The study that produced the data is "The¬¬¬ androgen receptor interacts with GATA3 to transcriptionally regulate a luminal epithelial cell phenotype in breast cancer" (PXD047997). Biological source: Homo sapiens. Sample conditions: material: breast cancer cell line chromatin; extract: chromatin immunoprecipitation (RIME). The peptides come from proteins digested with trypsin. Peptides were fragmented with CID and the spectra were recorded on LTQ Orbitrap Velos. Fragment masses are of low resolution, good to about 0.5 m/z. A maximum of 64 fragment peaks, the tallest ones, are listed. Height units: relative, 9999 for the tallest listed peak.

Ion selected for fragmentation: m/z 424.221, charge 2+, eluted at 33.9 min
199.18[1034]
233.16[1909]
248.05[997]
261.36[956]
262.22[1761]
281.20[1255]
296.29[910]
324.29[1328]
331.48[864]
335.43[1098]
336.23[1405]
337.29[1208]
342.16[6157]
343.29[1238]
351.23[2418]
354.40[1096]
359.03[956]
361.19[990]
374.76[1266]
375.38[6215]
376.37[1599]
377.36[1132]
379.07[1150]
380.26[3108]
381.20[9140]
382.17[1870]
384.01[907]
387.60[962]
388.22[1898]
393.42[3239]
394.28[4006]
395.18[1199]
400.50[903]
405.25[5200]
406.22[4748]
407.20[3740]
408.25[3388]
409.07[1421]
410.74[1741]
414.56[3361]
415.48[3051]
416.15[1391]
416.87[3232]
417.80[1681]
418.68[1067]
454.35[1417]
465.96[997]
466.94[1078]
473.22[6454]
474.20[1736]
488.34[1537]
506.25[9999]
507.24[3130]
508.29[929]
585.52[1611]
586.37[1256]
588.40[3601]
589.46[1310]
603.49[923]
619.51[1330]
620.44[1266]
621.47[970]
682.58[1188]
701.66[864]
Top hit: INNMLDK
Match probability: 35%
Alternatives: LNNMLDK (confidence 35%); M[Oxidation]DPIISR (confidence 5%); none of these (confidence 25%)
Precursor neutral mass: 846.427 Da
Fragment matches (best match):
y2: 262.22
b3: 342.16
y3: 375.38
y3 13C: 376.37
b4: 473.22
b4 13C: 474.20
y4: 506.25
y4 13C: 507.24